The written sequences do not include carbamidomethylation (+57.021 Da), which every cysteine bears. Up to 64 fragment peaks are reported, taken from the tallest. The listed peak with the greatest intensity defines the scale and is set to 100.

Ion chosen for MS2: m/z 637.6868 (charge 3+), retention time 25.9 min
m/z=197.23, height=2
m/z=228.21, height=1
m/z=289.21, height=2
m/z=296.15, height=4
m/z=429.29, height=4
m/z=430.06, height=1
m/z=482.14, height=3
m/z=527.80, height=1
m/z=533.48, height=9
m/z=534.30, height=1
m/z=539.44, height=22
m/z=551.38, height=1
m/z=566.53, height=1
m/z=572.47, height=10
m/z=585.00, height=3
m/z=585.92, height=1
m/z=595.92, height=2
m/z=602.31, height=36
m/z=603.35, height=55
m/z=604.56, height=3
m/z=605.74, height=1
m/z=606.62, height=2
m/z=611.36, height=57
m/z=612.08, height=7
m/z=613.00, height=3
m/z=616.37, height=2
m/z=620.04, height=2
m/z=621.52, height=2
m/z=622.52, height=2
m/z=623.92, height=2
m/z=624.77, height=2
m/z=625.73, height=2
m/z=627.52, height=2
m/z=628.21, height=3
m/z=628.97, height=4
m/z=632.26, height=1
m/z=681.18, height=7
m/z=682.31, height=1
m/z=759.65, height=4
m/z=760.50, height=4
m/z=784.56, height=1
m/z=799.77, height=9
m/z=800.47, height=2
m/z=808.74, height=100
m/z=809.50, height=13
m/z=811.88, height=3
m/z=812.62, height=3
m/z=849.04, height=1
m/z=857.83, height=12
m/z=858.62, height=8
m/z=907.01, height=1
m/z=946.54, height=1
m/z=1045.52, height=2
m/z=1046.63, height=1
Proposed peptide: VPVPGTPLGVHPQITENR (90%)
Modifications: none
Precursor error: +0.6 ppm
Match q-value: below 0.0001
Measured neutral mass: 1910.039 Da
Order taken from the database: V1-P2, P4-T6, P7-H11, Q13-E16, N17-R18
Fragment ions:
y15²⁺: 808.74
y15³⁺: 539.44
y16²⁺ or y7: 857.83
y16³⁺: 572.47
b6-H2O or y15-H2O³⁺: 533.48
y15-H2O²⁺: 799.77
y12²⁺: 681.18
b3: 296.15
y6: 760.50
y7²⁺: 429.29
b16²⁺: 811.88
y2: 289.21
b2: 197.23

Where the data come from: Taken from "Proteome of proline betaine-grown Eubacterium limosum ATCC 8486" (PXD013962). The sample originates from Eubacterium limosum. Conditions of this sample: strain: ATCC 8486; material: cells; medium: defined medium with 50 mM proline betaine; treatment: growth substrate proline betaine. The peptides come from proteins digested with trypsin. Run on Orbitrap Fusion. Low-resolution MS/MS; allow 0.5 m/z on fragment masses.